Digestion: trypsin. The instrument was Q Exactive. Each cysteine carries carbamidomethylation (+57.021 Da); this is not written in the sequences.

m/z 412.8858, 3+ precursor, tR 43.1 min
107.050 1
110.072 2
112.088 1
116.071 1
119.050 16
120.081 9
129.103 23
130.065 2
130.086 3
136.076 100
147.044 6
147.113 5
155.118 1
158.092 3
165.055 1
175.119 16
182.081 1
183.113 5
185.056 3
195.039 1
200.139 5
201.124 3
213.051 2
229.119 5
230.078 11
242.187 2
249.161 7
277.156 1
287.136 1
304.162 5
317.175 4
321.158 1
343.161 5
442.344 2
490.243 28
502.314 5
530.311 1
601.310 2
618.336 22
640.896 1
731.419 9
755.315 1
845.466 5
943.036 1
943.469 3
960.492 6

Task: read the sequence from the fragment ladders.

The neutral mass is 1235.636 Da for the 3+ precursor at m/z 412.8858.

y series from the C-terminal end, starting value H2O + H+ (19.018):
y1 175.119: +156.101 = R
y2 304.162: +129.043 = E
y3 490.243: +186.081 = W
y4 618.336: +128.093 = K
y5 731.419: +113.083 = L/I
y6 845.466: +114.047 = N
y7 960.492: +115.026 = D
Intact peptide (MH+) less the final y ion: 276.15 = possibly L/I + Y

Reading, N- to C-terminus: <276.15>DNLKWER (unresolved stretches are given as masses). L = Leu or Ile.

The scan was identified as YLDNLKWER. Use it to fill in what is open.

The gap of 276.15 is YL, calculated 276.147.
Its calculated mass is 1235.630 Da, and the precursor gives 1235.636.

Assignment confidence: 0.99
Peaks accounted for:
| m/z | ion |
|---|---|
| 112.088 | Imm-R-NH3 |
| 136.076 | Imm-Y |
| 158.092 | y1-NH3+ |
| 175.119 | y1+ |
| 201.124 | internal-LD-CO |
| 229.119 | internal-LD |
| 230.078 | internal-DN |
| 242.187 | internal-LK |
| 249.161 | a2+ |
| 277.156 | b2+ |
| 287.136 | y2-NH3+ |
| 304.162 | y2+ |
| 343.161 | internal-LDN |
| 490.243 | y3+ |
| 618.336 | y4+ |
| 731.419 | y5+ |
| 845.466 | y6+ |
| 943.469 | y7-NH3+ |
| 960.492 | y7+ |